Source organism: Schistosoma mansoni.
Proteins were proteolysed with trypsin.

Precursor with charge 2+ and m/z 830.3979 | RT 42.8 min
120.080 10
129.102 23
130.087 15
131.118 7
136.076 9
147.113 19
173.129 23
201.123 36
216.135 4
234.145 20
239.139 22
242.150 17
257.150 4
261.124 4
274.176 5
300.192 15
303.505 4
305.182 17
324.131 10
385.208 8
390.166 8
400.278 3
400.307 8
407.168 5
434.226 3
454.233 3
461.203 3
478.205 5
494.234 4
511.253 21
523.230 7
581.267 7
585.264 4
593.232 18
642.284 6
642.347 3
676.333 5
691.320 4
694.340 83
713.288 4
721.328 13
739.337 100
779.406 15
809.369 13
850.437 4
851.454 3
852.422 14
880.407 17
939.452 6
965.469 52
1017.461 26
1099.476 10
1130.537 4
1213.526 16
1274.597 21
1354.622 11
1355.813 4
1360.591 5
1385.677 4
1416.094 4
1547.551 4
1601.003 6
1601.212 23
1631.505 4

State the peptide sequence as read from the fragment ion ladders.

A precursor at m/z 830.3979 with charge 2+ means a neutral mass of 1658.781 Da.

y series read C-terminus first; origin at water plus a proton (19.018):
y1 147.113: +128.095 = K
y 585.264: +438.151 = a gap, left open
y 642.284: +57.020 = G
y 739.337: +97.053 = P
y 852.422: +113.085 = L/I
y 939.452: +87.030 = S
y 1099.476: +160.024 = C(+57.02)
y 1213.526: +114.050 = N
y 1360.591: +147.065 = F
Gap between the last y ion and the whole peptide (MH+): 299.20 = a gap, left open

Starting from a proton (1.007), the b series reads from the N-terminus:
b2 201.123: +200.116 = a gap that could be L/I + S, or T + V
b3 300.192: +99.069 = V
b 721.328: +421.136 = a gap, left open

Reading, N- to C-terminus: [gap 200.116]VFNC(cam)SLPG[gap 438.151]K (unresolved stretches are given as masses). L = Leu or Ile.

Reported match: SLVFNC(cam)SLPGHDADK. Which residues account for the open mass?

Gap 200.116 -> SL (200.116)
Gap 438.151 -> HDAD (438.150)
Whole peptide: calculated 1658.772 Da, measured 1658.781.

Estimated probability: 0.99
Identified fragments:
147.113  y1
585.264  y5
642.284  y6
739.337  y7
852.422  y8
939.452  y9
1099.476  y10
1213.526  y11
1360.591  y12
201.123  b2
300.192  b3
721.328  b6
129.102  y1-18
130.087  y1-17
691.320  b13-17^2+
173.129  a2
324.131  int(HDA)
407.168  int(PGHD)
478.205  int(PGHDA)
593.232  int(PGHDAD)
120.080  imm F